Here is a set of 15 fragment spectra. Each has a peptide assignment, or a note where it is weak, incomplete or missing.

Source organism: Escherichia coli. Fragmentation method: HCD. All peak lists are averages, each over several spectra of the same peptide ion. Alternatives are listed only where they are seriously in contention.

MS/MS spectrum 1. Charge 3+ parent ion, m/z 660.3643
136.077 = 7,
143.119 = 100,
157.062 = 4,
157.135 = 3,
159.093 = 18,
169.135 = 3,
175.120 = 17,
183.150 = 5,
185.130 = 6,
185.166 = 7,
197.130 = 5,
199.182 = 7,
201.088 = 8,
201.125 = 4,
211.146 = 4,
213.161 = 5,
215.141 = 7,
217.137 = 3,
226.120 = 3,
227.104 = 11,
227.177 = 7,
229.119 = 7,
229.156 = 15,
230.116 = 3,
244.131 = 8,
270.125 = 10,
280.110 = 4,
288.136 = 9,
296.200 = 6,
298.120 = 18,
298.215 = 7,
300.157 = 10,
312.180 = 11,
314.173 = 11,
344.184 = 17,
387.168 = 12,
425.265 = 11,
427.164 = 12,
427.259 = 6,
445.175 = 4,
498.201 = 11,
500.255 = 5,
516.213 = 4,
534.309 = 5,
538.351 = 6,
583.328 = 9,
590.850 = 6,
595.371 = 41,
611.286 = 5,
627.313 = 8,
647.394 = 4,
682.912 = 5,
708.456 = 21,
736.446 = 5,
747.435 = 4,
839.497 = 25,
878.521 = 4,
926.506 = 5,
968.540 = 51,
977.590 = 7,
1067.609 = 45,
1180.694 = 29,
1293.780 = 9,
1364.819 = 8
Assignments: a2 at 143.119, y8 at 968.540, y9 at 1067.609, y5 at 595.371, y10 at 1180.694, y7 at 839.497, y6 at 708.456, imm(W) at 159.093, y1 at 175.120, internal EWE-H2O at 427.164, internal WEA at 387.168, y3 at 425.265, internal EAL at 314.173, y2 at 312.180, b3 at 300.157, y11 at 1293.780, y12 at 1364.819, internal EA at 201.088, internal LL-CO at 199.182, internal LV-CO at 185.166, internal LL at 227.177, internal ALL at 298.215, internal VE at 229.119, y10^2+ at 590.850, internal AL at 185.130, y4 at 538.351, internal EALL at 427.259, y9^2+ at 534.309, internal LV at 213.161, y12^2+ at 682.912, internal WEAL at 500.255, y11^2+ at 647.394, internal EWEA at 516.213, internal EWE at 445.175, internal VE-CO at 201.125, y13^2+ at 747.435, internal AL-CO at 157.135
Possible sequences:
1. GIEWEALLVEMLGLLHR, probability 99%
PTMs: none; Monoisotopic mass: 1978.0710 Da; Source protein: DNA polymerase III subunit tau (dnaX, P06710)

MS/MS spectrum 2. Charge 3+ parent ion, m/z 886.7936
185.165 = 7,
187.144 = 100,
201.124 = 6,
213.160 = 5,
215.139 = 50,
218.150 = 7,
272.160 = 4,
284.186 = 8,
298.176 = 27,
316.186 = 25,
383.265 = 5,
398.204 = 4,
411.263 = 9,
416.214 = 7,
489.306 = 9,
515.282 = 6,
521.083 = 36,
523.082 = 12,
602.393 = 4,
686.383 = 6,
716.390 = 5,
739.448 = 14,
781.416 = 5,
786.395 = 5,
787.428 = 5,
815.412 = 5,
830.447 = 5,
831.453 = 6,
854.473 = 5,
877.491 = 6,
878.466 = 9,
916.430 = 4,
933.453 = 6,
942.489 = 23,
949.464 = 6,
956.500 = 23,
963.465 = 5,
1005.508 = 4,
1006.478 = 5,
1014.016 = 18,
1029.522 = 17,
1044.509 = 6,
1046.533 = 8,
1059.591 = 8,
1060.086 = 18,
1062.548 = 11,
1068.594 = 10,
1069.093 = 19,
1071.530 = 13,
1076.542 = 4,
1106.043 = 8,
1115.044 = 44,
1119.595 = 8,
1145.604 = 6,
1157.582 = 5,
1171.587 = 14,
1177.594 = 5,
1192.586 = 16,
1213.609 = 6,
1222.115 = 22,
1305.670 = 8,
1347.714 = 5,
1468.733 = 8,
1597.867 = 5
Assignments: y9 at 942.489, y10 at 1029.522, y11 at 1192.586, b10 at 1062.548, y13 at 1468.733, y12 at 1305.670, b4 at 416.214, y2 at 218.150, b5 at 515.282, b9 at 949.464, y2-NH3 at 201.124, y21-H2O^2+ at 1177.594, y7 at 716.390, b8 at 786.395, b4-H2O at 398.204, y3-NH3 at 272.160
Possible sequences:
1. GTKEVAEAYLKYLYSPEGQEIAAK, probability 99%
PTMs: none; Monoisotopic mass: 2657.3588 Da; Source protein: Sulfate-binding protein (sbp, P0AG78)

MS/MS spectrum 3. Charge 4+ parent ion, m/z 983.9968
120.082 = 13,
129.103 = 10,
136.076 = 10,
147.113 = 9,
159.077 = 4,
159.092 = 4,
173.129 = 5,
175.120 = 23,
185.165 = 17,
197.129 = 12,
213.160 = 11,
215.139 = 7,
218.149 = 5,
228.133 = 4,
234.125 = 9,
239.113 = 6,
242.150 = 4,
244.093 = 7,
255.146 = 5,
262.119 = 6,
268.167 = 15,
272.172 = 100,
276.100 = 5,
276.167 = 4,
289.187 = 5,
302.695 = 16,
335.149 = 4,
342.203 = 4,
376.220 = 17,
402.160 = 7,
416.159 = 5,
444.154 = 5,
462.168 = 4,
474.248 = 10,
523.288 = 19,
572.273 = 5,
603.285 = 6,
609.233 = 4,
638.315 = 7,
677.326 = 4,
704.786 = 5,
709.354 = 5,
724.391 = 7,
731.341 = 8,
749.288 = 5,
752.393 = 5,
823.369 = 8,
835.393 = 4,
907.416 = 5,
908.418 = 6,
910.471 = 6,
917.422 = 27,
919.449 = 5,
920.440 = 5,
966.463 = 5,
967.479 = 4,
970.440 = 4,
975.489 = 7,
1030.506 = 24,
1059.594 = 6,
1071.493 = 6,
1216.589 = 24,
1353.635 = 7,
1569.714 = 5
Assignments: y7 at 917.422, y9 at 1216.589, y8 at 1030.506, y1 at 175.120, imm(F) at 120.082, y4 at 474.248, y6 at 731.341, y10 at 1353.635, y16-H2O^2+ at 975.489, y5 at 603.285, y12 at 1569.714, b18^2+ at 919.449, y10^2+ at 677.326, internal VAA at 242.150, imm(W) at 159.092
Possible sequences:
1. HFDISLAMFTHVAAAAPGKITAIDTHWIWQEGNQR, probability 90%
PTMs: none; Monoisotopic mass: 3931.9580 Da; Source protein: Glucarate dehydratase (gudD, P0AES2)

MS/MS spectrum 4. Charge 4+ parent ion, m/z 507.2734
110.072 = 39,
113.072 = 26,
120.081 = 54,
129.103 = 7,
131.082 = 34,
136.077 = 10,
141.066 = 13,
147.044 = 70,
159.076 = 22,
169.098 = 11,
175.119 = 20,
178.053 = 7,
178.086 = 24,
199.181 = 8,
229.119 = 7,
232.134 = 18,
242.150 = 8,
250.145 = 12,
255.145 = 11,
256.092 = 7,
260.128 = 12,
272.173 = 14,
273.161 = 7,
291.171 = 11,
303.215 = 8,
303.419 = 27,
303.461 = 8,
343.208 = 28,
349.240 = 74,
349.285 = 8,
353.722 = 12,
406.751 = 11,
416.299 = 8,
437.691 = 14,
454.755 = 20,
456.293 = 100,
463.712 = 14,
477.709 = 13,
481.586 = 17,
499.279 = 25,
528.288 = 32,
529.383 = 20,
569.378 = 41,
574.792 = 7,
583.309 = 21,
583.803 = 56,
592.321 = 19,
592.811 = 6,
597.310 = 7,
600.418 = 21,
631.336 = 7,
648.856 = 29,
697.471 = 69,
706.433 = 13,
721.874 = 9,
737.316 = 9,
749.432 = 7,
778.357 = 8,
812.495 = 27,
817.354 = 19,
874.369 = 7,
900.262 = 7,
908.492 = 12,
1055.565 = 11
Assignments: y6^2+ at 349.240, y6 at 697.471, imm(F) at 120.081, imm(H) at 110.072, a2 at 131.082, y7 at 812.495, b2 at 159.076, y5 at 600.418, y4 at 529.383, y1 at 175.119, b2-H2O at 141.066, b10^2+ at 477.709, y7^2+ at 406.751, b8-H2O at 778.357, y2 at 303.215, y3 at 416.299, b3-H2O at 256.092
Possible sequences:
1. GTDTGHLNGTFLDPALIKR, probability 99%
PTMs: none; Monoisotopic mass: 2025.0643 Da

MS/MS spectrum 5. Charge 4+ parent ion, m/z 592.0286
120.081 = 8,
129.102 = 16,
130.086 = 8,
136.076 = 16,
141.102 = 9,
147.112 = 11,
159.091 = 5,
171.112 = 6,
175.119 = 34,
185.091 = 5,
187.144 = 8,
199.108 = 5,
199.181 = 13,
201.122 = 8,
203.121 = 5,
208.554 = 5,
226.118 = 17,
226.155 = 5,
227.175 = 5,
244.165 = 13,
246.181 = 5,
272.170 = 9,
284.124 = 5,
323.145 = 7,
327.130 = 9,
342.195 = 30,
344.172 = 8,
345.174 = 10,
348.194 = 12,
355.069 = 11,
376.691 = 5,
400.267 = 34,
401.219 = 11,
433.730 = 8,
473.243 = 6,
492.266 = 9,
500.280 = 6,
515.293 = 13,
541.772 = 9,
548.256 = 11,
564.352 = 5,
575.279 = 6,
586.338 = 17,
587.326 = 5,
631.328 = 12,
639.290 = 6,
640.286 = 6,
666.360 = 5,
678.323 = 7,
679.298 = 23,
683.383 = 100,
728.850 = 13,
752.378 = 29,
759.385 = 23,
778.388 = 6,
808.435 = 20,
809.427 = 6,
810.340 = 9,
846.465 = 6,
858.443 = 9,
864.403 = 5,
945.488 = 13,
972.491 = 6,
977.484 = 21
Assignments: y1 at 175.119, b7 at 679.298, y7 at 808.435, internal PAG at 226.118, y13^2+ at 728.850, y8 at 945.488, b6 at 548.256, internal VTSG at 345.174, b8 at 810.340, y9^2+ at 541.772, imm(F) at 120.081, b3 at 323.145, y12^2+ at 678.323, y7 M+1 at 809.427, y14^2+ at 778.388, y8^2+ at 473.243
Possible sequences:
1. HNAPAGMMVTSGEHHGTLQSFR, probability 90%
PTMs: none; Monoisotopic mass: 2364.0852 Da

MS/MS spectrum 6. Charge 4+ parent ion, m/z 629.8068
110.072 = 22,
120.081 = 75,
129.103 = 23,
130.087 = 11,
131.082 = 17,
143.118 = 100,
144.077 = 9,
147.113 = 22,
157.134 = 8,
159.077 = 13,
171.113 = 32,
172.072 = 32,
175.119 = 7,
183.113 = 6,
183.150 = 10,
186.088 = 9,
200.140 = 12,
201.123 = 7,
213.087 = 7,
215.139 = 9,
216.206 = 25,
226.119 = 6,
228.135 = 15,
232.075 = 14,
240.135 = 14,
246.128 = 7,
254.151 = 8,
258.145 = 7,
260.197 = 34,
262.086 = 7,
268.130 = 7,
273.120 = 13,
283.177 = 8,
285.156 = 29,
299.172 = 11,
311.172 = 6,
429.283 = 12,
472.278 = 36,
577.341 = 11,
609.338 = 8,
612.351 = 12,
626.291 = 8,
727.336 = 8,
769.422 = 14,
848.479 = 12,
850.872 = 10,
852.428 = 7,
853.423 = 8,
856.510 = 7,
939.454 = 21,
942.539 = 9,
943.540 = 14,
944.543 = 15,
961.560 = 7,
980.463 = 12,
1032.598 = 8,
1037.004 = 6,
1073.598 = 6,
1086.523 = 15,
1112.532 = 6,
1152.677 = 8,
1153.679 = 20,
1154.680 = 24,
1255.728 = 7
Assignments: a2 at 143.118, imm(F) at 120.081, y4 at 472.278, y2 at 260.197, b2 at 171.113, y1-H2O at 129.103, imm(H) at 110.072, y1 at 147.113, y8 at 939.454, internal SA-CO at 131.082, y9 at 1086.523, b3-H2O at 240.135, internal SA at 159.077, y17^2+ at 980.463, y1-NH3 at 130.087, y5 at 609.338, y7 M+1 at 853.423, y7 at 852.428, b3 at 258.145, internal PD at 213.087, internal LS at 201.123, internal LS-H2O at 183.113, b4-H2O at 311.172, y18^2+ at 1037.004
Possible sequences:
1. GLSAN(deam)LGERPADTFFSDQHPDLK, probability 99%
PTMs: deamidation on N5; Monoisotopic mass: 2515.1979 Da

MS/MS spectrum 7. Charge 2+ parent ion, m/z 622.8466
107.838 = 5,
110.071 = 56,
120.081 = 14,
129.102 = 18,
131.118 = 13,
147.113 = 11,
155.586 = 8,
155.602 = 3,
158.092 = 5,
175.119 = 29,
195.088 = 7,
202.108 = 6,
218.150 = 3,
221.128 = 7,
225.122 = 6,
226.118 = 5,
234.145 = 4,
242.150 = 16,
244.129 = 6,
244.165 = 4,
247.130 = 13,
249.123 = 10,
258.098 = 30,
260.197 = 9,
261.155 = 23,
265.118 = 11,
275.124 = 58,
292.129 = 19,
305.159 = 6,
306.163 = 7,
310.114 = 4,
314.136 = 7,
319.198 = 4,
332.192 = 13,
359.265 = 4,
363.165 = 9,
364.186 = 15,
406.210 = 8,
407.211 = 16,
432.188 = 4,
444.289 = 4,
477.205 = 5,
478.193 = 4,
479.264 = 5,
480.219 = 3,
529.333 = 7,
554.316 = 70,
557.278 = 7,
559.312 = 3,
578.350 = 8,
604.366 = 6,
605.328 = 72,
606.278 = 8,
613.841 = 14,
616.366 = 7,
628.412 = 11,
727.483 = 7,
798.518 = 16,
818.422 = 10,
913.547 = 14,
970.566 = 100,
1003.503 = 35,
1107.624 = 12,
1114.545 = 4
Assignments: y10 at 970.566, y11^2+ at 554.316, b2 at 275.124, imm(H) at 110.071, y1 at 175.119, internal AVA at 242.150, y8 at 798.518, precursor-H2O^2+ at 613.841, y9 at 913.547, a2 at 247.130, y11 at 1107.624, y6 at 628.412, internal HG at 195.088, b3-H2O at 314.136, y7 at 727.483, y1-NH3 at 158.092, internal HGD at 310.114, y4 at 444.289
Possible sequences:
1. HHGDAVAIVVAR, probability 99%
PTMs: none; Monoisotopic mass: 1243.6786 Da; Source protein: Putative xanthine dehydrogenase molybdenum-binding subunit XdhA (xdhA, Q46799)

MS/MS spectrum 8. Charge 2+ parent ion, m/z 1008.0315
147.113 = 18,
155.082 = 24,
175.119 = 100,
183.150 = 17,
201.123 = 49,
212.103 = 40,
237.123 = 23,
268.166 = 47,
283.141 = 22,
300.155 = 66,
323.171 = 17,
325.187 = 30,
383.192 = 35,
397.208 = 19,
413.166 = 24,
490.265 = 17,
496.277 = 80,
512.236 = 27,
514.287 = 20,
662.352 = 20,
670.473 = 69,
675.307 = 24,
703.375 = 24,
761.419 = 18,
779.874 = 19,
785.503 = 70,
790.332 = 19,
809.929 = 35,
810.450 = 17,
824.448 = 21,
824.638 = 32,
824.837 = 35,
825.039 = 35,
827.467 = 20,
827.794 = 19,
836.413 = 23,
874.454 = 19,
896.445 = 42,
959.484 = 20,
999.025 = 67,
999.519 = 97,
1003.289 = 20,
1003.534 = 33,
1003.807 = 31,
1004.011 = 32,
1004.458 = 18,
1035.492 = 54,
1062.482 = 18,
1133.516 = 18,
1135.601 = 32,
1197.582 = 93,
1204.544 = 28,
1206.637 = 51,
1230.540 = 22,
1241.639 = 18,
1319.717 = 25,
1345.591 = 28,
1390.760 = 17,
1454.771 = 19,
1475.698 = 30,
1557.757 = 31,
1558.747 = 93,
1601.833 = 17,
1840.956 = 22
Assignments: y1 at 175.119, precursor-NH3^2+ at 999.519, y6 at 785.503, y5 at 670.473, precursor-H2O^2+ at 999.025, b3 at 268.166, y13^2+ at 809.929, b12 at 1345.591, b2 at 155.082, b16 at 1840.956, y14^2+ at 874.454, b4 at 397.208, y12-NH3 at 1454.771, y13-NH3 at 1601.833
Possible sequences:
1. GPIEFSNQELDDLIIRR, probability 90%
PTMs: none; Monoisotopic mass: 2014.0484 Da; Source protein: Glutamate--tRNA ligase (gltX, P04805)

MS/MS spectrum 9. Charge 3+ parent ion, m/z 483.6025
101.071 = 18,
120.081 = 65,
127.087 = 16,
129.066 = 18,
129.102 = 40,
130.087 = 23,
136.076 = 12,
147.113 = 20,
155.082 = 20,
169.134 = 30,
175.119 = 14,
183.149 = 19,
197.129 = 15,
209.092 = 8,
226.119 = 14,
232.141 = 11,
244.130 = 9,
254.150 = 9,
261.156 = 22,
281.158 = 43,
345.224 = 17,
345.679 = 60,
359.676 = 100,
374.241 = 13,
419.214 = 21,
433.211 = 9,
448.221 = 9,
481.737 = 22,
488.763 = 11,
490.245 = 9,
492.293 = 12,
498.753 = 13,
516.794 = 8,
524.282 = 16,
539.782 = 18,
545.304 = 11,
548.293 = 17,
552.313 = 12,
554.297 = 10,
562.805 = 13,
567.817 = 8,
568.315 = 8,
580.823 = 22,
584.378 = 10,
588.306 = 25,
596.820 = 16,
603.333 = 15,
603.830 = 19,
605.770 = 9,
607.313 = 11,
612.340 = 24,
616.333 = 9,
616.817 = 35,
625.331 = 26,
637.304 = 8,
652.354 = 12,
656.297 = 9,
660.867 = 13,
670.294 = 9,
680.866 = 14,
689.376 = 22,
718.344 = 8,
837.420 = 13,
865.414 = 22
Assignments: y1-H2O at 129.102, y1-NH3 at 130.087, y2 at 261.156, y1 at 147.113, imm(Q) at 101.071, y3 at 374.241, y5 at 584.378, y2-NH3 at 244.130
Possible sequences:
1. HEPIQM(ox)LPILNK, probability 90%
PTMs: oxidation on M6; Monoisotopic mass: 1447.7857 Da

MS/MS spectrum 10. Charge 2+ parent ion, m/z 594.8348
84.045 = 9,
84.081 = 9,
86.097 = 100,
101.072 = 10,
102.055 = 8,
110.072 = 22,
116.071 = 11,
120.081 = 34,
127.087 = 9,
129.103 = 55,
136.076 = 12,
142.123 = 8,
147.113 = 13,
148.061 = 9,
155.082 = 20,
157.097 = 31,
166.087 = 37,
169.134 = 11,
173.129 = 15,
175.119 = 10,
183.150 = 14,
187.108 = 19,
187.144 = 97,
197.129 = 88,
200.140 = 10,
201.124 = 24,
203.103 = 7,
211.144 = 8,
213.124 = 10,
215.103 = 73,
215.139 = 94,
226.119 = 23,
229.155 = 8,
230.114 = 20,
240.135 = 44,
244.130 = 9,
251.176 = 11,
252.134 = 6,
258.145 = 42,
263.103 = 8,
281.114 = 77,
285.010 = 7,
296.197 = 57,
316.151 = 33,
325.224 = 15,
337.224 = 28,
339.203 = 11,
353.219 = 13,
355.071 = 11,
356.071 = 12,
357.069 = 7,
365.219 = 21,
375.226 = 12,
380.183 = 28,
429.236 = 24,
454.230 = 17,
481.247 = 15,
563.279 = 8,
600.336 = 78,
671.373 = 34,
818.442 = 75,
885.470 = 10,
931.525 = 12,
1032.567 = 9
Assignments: imm(L/I) at 86.097, y5 at 600.336, y7 at 818.442, a2 at 129.103, b3-H2O at 240.135, b3 at 258.145, y6 at 671.373, imm(F) at 120.081, b2 at 157.097, internal PQLD at 454.230, b4-H2O at 353.219, y1 at 147.113, y3 at 375.226, y8 at 931.525, internal PQL at 339.203, imm(Q) at 101.072, imm(K-NH3) at 84.081, imm(Q-NH3) at 84.045, y9 at 1032.567, y2-H2O at 244.130
Possible sequences:
1. GVTIFAPQLDK, probability 99%
PTMs: none; Monoisotopic mass: 1187.6550 Da

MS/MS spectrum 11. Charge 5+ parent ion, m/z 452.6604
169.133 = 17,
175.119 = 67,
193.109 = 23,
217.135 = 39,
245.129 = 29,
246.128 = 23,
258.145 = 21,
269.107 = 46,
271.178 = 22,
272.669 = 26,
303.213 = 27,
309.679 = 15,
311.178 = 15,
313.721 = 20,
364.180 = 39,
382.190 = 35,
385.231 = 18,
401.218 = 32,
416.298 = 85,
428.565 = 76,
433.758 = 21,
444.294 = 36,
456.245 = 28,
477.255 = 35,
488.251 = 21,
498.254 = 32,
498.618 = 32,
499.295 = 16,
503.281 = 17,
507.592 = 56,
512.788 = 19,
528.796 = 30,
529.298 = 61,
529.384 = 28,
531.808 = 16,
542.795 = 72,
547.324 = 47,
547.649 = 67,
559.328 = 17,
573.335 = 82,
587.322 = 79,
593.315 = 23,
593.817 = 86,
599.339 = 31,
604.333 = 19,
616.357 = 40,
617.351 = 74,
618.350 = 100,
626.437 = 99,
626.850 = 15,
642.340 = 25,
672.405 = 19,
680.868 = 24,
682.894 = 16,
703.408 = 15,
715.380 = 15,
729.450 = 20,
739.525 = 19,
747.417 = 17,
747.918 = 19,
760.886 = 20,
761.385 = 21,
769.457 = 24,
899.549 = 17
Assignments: y5 at 626.437, y3 at 416.298, b10^2+ at 542.795, y1 at 175.119, b13^3+ at 507.592, b2 at 269.107, b3-H2O at 364.180, b3 at 382.190, internal MLVG at 401.218, b11^2+ at 599.339, y4 at 529.384, y2 at 303.213, b12^2+ at 680.868, b13^2+ M+1 at 761.385, b13^2+ at 760.886, y5^2+ at 313.721, y6 at 739.525, y7 at 899.549, y8^2+ at 531.808
Possible sequences:
1. HMLVGGVRPHLYC(cam)LPILKR, probability 99%
PTMs: carbamidomethylation on C13; Monoisotopic mass: 2258.2656 Da; Source protein: Dihydroorotase (pyrC, P05020)

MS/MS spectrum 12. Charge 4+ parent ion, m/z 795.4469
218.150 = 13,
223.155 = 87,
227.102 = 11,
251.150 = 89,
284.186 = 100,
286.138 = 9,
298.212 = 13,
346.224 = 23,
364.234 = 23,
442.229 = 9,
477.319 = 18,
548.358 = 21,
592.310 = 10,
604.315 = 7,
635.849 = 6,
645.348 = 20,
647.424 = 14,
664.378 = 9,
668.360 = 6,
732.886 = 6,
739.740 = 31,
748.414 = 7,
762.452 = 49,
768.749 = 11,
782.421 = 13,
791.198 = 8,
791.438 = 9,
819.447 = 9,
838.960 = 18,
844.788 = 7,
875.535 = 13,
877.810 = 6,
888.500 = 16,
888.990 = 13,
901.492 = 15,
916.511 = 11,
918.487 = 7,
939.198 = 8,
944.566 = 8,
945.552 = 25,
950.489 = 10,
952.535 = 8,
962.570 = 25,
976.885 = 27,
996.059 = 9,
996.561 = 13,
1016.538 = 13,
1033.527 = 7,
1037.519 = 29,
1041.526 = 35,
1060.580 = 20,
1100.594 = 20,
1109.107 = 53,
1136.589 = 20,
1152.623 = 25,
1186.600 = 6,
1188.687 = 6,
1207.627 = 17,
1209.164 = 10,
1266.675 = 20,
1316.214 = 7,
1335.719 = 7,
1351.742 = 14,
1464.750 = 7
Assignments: b2 at 251.150, a2 at 223.155, y20^2+ at 1109.107, b7 at 762.452, y20^3+ at 739.740, y9 at 1037.519, y27^3+ at 976.885, y21^2+ at 1152.623, b9 at 962.570, b3 at 364.234, b3-H2O at 346.224, b5 at 548.358, y19^2+ at 1060.580, y23^2+ at 1266.675, y10 at 1136.589, y20-NH3^2+ at 1100.594, y15^2+ at 838.960, b4 at 477.319, y11 at 1207.627, y16^2+ at 888.500, y25^3+ at 901.492, y25^2+ at 1351.742, b6 at 647.424, internal LIA at 298.212, y18^2+ M+1 at 996.561, y16^2+ M+1 at 888.990, y14^2+ at 782.421, y2 at 218.150, b8 at 875.535, internal PE at 227.102, y21^3+ at 768.749, y22^2+ at 1209.164, y5 at 592.310, y8 at 950.489, internal PESK at 442.229, y18^2+ at 996.059, y18^3+ at 664.378, internal AVD at 286.138, precursor-NH3^4+ M+1 at 791.438, y7 at 819.447, b9-H2O at 944.566, precursor-NH3^4+ at 791.198, y17^2+ at 952.535, y6 at 748.414, y11^2+ at 604.315, y12 at 1335.719, y23^3+ at 844.788, y24^2+ at 1316.214, y13 at 1464.750, y13^2+ at 732.886, y12^2+ at 668.360, y24^3+ at 877.810
Possible sequences:
1. HILIAVDLSPESKVLVEKAVSMARPYNAK, probability 99%
PTMs: none; Monoisotopic mass: 3177.7584 Da; Source protein: Universal stress protein A (uspA, P0AED0)

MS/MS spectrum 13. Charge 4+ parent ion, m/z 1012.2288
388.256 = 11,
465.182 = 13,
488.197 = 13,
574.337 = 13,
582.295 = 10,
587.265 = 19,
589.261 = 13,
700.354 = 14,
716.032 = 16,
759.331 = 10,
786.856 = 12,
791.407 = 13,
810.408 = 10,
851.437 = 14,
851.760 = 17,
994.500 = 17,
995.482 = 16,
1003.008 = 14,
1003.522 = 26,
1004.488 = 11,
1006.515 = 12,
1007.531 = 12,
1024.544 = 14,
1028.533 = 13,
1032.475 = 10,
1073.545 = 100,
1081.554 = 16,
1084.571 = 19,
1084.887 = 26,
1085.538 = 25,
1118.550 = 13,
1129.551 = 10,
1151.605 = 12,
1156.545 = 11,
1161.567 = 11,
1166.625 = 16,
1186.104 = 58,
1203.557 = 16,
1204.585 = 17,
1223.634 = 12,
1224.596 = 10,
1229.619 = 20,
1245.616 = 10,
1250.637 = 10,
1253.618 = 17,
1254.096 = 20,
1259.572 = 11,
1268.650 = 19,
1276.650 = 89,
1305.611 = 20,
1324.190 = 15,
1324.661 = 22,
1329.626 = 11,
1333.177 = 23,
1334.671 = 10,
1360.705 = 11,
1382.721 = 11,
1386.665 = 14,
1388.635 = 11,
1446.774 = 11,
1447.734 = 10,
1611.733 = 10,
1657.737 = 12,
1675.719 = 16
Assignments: y17^2+ at 1073.545, y19^2+ at 1186.104, y20^2+ at 1229.619, b14 at 1675.719, y17^3+ at 716.032, y4 at 574.337, b14-H2O at 1657.737, y3 at 388.256, b10 at 1259.572, b11 at 1388.635, b12^2+ at 759.331, b14-CH4SO at 1611.733
Possible sequences:
1. GNWQLVM(ox)HNYEEASPQPC(cam)AMNLRPFEAVWWLQK, probability 90%
PTMs: oxidation on M7 and carbamidomethylation on C18; Monoisotopic mass: 4044.8862 Da; Source protein: Trehalose-6-phosphate hydrolase (treC, P28904)

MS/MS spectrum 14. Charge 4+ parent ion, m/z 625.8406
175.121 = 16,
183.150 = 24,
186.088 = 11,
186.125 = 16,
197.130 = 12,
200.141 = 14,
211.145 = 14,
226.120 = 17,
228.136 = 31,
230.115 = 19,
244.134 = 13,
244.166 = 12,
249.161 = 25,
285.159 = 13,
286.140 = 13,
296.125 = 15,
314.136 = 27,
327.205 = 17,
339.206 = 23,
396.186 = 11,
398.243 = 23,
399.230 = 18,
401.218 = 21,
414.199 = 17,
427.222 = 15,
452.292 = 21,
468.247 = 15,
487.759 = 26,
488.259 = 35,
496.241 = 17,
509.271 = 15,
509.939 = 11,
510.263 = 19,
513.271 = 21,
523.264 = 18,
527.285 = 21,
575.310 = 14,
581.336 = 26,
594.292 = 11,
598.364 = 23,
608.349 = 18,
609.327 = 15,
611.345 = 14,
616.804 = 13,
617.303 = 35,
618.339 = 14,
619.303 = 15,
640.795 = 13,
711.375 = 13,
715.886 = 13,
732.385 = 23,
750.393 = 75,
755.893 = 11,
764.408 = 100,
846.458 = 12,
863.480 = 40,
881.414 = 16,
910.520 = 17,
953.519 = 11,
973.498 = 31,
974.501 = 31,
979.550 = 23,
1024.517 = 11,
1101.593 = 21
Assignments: y7^2+ at 398.243, y9 at 979.550, y5 at 611.345, y5-NH3 at 594.292
Possible sequences:
1. HQSITTAAEQLNKVPSAISYTIK, probability 60%

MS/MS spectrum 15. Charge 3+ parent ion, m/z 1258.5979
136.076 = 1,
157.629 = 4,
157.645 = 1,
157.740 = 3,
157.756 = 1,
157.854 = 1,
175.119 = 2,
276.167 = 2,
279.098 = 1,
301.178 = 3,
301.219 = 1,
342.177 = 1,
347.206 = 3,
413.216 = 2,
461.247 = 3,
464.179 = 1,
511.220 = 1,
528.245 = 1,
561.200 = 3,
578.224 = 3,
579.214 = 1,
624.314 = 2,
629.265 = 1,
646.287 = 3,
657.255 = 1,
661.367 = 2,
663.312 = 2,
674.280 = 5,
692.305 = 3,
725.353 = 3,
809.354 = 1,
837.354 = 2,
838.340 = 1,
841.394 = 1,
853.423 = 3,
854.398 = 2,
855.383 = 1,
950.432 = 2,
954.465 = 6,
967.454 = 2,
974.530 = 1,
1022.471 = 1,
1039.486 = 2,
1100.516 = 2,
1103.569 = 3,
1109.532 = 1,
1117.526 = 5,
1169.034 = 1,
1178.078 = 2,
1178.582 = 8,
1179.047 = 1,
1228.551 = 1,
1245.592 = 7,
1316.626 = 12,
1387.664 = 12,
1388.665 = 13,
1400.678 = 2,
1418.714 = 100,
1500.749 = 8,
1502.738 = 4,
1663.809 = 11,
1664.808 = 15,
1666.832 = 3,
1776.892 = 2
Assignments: y14 M+1 at 1664.808, y12 M+1 at 1388.665, y12 at 1387.664, y11 at 1316.626, y14 at 1663.809, y13 at 1500.749, y10 at 1245.592, y8 at 954.465, y9 at 1117.526, y4 at 461.247, y6 at 725.353, y3 at 347.206, y7 at 853.423, y1 at 175.119, y5 at 624.314, y15 at 1776.892, internal ANNI at 413.216, y2 at 276.167, y20-NH3^2+ at 1169.034, internal NNI at 342.177, y10-NH3 at 1228.551, imm(Y) at 136.076, internal YDAN at 464.179
Possible sequences:
1. GNGDRAETYTGGLKYDANNIYLAAQYTQTYNATR, probability 90%
PTMs: none; Monoisotopic mass: 3772.7717 Da; Source protein: Outer membrane porin C (ompC, P06996)